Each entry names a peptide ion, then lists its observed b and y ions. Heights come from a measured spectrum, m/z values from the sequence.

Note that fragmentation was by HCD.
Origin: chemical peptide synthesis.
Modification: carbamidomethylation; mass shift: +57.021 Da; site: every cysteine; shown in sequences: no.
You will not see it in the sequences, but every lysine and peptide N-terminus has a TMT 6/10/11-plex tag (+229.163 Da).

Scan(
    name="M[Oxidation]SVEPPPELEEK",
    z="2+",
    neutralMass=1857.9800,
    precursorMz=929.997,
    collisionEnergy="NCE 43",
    mass_to_charge=[376.276, 377.206, 464.238, 487.274, 505.318, 535.800, 563.306, 584.327, 634.361, 692.349, 747.445, 876.488, 886.454, 973.540, 1070.593, 1167.646, 1296.688, 1395.757, 1482.789],
    abundance=[100, 34, 39, 11, 78, 31, 16, 14, 53, 20, 51, 15, 3, 63, 91, 73, 2, 4, 3],
    ion=["y1", "b1", "b2", "y6(2+)", "y2", "y7(2+)", "b3", "y8(2+)", "y3", "b4", "y4", "y5", "b6", "y6", "y7", "y8", "y9", "y10", "y11"]
)

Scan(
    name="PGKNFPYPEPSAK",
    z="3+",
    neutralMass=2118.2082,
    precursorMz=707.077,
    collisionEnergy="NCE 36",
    mass_to_charge=[316.202, 371.255, 376.276, 384.244, 428.276, 429.250, 447.313, 501.810, 534.345, 550.337, 631.398, 631.869, 680.395, 741.502, 744.916, 760.440, 793.443, 836.959, 855.545, 857.493, 897.004, 1002.614, 1020.556, 1099.666, 1117.609, 1262.730, 1488.825],
    abundance=[21, 4, 16, 1, 23, 4, 12, 68, 14, 15, 100, 63, 2, 3, 25, 9, 1, 1, 9, 64, 1, 11, 8, 2, 15, 10, 3],
    ion=["y4(2+)", "b3(2+)", "y1", "b2", "b4(2+)", "y6(2+)", "y2", "b5(2+)", "y3", "b6(2+)", "y4", "b7(2+)", "b8(2+)", "b3", "b9(2+)", "y5", "b10(2+)", "b11(2+)", "b4", "y6", "y12(2+)", "b5", "y7", "b6", "y8", "b7", "b9"]
)

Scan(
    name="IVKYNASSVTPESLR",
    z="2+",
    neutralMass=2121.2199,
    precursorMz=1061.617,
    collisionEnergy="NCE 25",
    mass_to_charge=[175.119, 343.254, 375.235, 442.323, 601.330, 702.378, 761.456, 799.581, 801.446, 840.960, 888.479, 890.494, 918.019, 962.644, 975.511, 1076.687, 1147.724, 1160.591, 1323.654, 1420.856, 1521.904],
    abundance=[79, 80, 100, 74, 94, 61, 38, 65, 16, 48, 17, 67, 16, 44, 28, 19, 33, 32, 25, 16, 31],
    ion=["y1", "b1", "y3", "b2", "y5", "y6", "b10(2+)", "b3", "y7", "y13(2+)", "y8", "y14(2+)", "b13(2+)", "b4", "y9", "b5", "b6", "y11", "y12", "b9", "b10"]
)

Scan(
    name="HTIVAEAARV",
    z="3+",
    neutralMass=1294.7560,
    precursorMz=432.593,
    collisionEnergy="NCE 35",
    mass_to_charge=[118.086, 184.118, 234.642, 274.187, 291.184, 340.718, 345.224, 367.229, 416.262, 468.277, 545.304, 581.361, 616.341, 680.429, 715.410, 751.466, 828.494],
    abundance=[1, 10, 26, 4, 11, 5, 10, 59, 49, 93, 40, 33, 100, 5, 41, 2, 1],
    ion=["y1", "b1(2+)", "b2(2+)", "y2", "b3(2+)", "b4(2+)", "y3", "b1", "y4", "b2", "y5", "b3", "y6", "b4", "y7", "b5", "y8"]
)